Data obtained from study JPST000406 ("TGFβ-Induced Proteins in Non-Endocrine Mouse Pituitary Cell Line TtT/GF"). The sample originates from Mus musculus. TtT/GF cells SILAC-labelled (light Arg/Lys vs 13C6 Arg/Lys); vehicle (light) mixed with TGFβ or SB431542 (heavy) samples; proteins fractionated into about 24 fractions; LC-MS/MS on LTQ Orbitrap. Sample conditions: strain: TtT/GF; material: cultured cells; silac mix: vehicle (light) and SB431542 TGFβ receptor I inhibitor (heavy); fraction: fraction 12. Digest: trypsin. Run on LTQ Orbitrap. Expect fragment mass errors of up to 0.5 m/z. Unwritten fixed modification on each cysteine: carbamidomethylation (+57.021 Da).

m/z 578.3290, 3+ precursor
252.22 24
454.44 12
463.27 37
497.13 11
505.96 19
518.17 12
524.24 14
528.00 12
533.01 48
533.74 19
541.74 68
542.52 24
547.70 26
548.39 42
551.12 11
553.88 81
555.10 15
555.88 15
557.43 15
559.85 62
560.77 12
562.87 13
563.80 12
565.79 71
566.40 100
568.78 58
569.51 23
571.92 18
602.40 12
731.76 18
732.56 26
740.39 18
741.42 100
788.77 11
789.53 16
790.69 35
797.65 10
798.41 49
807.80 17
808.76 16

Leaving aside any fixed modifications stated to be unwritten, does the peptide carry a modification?
Yes. The peptide carries the following: a heavy SILAC label on K5, a heavy SILAC label on K11 and a heavy SILAC label on K15.

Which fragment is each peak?
252.22 y2 or b2; 454.44 b8-H2O++; 463.27 b8++; 518.17 y9++; 528.00 b14+++; 533.01 y14+++; 566.40 y10++; 602.40 b5; 732.56 b13-H2O++ or y13-H2O++; 741.42 y13++ or b13++; 798.41 y14++

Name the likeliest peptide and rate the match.
HNSEK(+6)PPEPVK(+6)PEVK(+6) [very strong, 99%]

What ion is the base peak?
The peak at m/z 566.40 belongs to y10++, i.e. the last 10 residues (PPEPVKPEVK), charge 2+.

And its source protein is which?
Cysteine and histidine-rich domain-containing protein 1 (Chordc1, Q9D1P4), residues 64 to 78.

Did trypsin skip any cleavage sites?
Count: 0.

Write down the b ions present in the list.
b5, b8 and b14.